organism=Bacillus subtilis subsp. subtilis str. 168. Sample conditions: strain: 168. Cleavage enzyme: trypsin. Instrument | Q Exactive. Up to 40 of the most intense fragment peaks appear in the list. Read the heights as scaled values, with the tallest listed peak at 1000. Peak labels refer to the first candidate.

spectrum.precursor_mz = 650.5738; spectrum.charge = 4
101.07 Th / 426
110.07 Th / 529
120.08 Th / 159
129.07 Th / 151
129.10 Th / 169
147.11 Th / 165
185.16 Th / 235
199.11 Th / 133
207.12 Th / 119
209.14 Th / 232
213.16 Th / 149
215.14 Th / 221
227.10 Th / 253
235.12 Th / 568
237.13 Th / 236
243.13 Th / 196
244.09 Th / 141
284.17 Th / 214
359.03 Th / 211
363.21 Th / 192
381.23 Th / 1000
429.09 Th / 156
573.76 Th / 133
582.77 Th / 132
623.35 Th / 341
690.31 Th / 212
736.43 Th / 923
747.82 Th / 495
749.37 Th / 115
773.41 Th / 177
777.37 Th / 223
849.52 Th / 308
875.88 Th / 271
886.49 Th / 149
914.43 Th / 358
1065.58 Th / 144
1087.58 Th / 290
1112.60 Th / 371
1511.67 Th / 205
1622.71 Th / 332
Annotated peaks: no assignments
Candidate sequences: no confident match